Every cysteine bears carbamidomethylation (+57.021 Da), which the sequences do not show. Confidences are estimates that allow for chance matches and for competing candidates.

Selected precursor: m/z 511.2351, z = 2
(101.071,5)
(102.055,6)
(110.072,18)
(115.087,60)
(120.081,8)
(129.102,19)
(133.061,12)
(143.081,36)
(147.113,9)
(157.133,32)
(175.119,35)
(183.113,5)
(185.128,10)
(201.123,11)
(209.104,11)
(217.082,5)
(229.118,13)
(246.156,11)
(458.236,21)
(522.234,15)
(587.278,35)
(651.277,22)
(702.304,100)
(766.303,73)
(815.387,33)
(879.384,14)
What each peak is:
mz,ion
175.12,y1 +R
246.16,y2 +A
522.23,y4 +EM[Oxidation]
651.28,y5 +E
766.30,y6 +D
879.38,y7 +I
143.08,b2 +AA
458.24,y4-CH4SO
587.28,y5-CH4SO
702.30,y6-CH4SO
815.39,y7-CH4SO
115.09,a2
157.13,internal AI-CO
185.13,internal AI
201.12,internal ID-CO
229.12,internal ID
102.06,Imm-E
Matches: {"AAIDEEM[Oxidation]AR": "firm, 99%"}
PTMs: oxidation on M7; Elemental formula: C40H68N12O17S; Theoretical neutral mass: 1020.4546 Da; Error: +1.0 ppm; Measured neutral mass: 1020.456 Da

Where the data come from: The origin of the sample is Synechococcus elongatus PCC 7942 = FACHB-805. Recorded for this sample: strain: PCC 7942; material: isolated thylakoid membranes; genotype: wild type; medium: BG11; treatment: growth light (40 µmol photons m-2 s-1); time: 14 days. Protease: trypsin. Note that the instrument was Q Exactive.